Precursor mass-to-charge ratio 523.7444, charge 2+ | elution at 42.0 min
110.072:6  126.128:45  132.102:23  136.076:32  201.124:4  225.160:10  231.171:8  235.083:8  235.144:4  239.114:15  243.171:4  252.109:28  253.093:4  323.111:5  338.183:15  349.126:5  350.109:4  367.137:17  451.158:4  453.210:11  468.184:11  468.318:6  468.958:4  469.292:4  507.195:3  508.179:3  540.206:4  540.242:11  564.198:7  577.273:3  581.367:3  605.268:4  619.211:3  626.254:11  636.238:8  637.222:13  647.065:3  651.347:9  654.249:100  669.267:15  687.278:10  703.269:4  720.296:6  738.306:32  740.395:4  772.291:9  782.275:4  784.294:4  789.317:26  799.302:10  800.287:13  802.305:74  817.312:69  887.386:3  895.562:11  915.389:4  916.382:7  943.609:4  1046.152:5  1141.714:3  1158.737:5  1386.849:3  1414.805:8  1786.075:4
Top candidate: THVDSM[Oxidation]DLI (prob. 99%)
Mods: oxidation on M6; Molecular formula: C43H71N11O17S; Cleavages seen: 7 of 8; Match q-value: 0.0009
Fragment annotation: {"imm(H)": 110.07, "y1": 132.10, "b2": 239.11, "b3": 338.18, "b4": 453.21, "b5": 540.24, "b6-H2O": 669.27, "b6": 687.28, "b7-CH4SO": 738.31, "b7-H2O": 784.29, "b7": 802.31, "b8": 915.39}
Further peaks fit a co-eluting peptide: NHDTGEYVL, 2+, precursor 524.24. Ions: y2 231.17, b2 252.11, b3 367.14, b4 468.18, b6 654.25, b7 817.31, b8 916.38

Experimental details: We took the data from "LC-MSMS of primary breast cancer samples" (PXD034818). Sample organism: Homo sapiens. The study characterized the MHC class I immunopeptidome of primary breast tumours from two subtypes, hormone-receptor positive and triple negative, to find tumour-specific and tumour-associated antigens for immunotherapy. Peptide identifications were made against personalized proteogenomic databases built from each tumour's RNA-Seq data. This deposit holds a subset of the tumours, several injected twice. MHC I-associated peptides were eluted from fresh frozen tumours, labelled with TMTzero and desalted on C18. They were analysed by nanoLC (C18, 90 min gradient) on an Orbitrap Fusion with HCD MS/MS. Conditions of this sample: material: primary breast tumour tissue; clinical group: breast cancer; treatment: none (no chemotherapy before resection); extract: MHC class I-associated peptides. No protease step here; the peptides were measured undigested. The data come from Orbitrap Fusion.